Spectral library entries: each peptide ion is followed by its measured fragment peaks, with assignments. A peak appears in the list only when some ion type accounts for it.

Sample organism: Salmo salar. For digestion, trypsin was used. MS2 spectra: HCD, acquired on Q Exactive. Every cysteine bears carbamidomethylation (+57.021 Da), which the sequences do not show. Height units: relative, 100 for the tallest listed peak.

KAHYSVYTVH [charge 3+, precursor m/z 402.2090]
156.077   100 y1; 136.076   83 Imm-Y; 110.072   69 Imm-H; 255.146   17 y2; 209.104   12 internal AH
320.172   11 b3-NH3; 337.199   11 b3; 519.258   9 y4; 356.195   9 y3; 285.639   8 b5-NH3++
173.129   7 internal TV-CO; 159.113   7 internal SV-CO; 294.151   6 b5++; 319.189   5 b3-H2O; 138.066   5 y1-H2O
301.130   4 internal HY; 187.108   4 internal SV; 285.146   4 b5-H2O++; 223.108   4 internal YS-CO; 459.201   3 internal AHYS
181.109   3 internal AH-CO; 570.270   3 b5-NH3; 251.103   3 internal YS; 483.239   3 b4-NH3; 500.262   3 b4
263.140   3 internal VY; 201.124   3 internal TV; 242.122   3 b4-NH3++
Confidence: 99%